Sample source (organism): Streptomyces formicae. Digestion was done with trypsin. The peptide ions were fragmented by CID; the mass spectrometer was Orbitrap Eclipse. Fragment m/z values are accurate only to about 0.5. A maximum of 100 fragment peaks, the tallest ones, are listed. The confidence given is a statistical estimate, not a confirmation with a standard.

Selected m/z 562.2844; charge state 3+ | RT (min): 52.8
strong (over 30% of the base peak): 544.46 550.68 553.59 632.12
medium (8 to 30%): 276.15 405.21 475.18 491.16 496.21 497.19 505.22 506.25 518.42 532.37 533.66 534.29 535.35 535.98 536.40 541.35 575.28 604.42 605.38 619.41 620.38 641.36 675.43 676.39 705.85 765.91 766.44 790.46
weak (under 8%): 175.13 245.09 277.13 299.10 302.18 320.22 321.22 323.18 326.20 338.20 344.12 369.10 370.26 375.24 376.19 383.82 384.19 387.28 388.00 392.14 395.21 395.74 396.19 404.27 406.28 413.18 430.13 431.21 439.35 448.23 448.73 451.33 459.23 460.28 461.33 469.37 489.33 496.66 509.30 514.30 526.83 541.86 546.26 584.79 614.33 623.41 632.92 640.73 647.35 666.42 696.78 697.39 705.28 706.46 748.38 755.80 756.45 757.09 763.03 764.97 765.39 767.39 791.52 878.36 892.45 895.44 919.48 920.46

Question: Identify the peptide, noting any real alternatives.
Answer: {"[TMTpro]-VAEADEM[Oxidation]TLETR": 0.99}

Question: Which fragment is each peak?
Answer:
175.13 → y(1)+
276.15 → y(2)+
387.28 → y(3)-H2O+
404.27 → b(1)+
405.21 → y(3)+
406.28 → y(3)+ 13C
448.23 → y(7)++
518.42 → y(4)+
532.37 → y(9)-H2O++
533.66 → b(7)++
541.35 → y(9)++
575.28 → b(8)-H2O++
604.42 → b(3)+
605.38 → b(3)+ 13C
619.41 → y(5)+
632.12 → b(9)-H2O++
675.43 → b(4)+
766.44 → y(6)+
767.39 → y(6)+ 13C
790.46 → b(5)+
791.52 → b(5)+ 13C
895.44 → y(7)+
919.48 → b(6)+

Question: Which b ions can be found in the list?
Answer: b1, b3, b4, b5, b6 and b7.

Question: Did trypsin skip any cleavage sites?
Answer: No site was missed.